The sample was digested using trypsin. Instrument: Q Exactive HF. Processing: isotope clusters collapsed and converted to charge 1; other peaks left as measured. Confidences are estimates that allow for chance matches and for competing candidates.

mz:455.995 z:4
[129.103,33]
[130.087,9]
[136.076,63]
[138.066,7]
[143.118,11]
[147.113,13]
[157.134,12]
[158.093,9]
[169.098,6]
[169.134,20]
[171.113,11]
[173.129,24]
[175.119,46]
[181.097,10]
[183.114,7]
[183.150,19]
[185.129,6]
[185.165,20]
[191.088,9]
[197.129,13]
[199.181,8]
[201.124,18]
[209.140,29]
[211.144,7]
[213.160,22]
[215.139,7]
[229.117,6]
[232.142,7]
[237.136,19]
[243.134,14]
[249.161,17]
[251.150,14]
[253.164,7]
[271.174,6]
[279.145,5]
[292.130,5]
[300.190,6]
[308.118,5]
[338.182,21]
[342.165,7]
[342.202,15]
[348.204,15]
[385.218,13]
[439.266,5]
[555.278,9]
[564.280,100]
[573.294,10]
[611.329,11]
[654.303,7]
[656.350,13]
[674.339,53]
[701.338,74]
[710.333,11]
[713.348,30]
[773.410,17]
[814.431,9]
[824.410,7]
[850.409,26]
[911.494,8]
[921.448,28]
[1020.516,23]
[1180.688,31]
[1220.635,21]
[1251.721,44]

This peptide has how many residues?
Length: 16 residues.

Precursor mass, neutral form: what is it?
Using (m/z − 1.00728) × 4, the mass is 1819.951 Da.

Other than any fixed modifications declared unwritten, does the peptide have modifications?
No, none.

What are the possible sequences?
IYQPVTVVAHGTWHGR
Match probability: 99%

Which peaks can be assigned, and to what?
y1 175.119
y2 232.142
y4 555.278
y6 713.348
y7 850.409
y8 921.448
y9 1020.516
y11 1220.635
y1-NH3 158.093
a2 249.161
int VTV 300.190
imm. Y 136.076

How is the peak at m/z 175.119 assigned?
The peak at m/z 175.119 is the ion y1, which here means the last residue (R), charge 1+.

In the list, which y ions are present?
y1, y2, y4, y6, y7, y8, y9 and y11.

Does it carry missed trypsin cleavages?
None.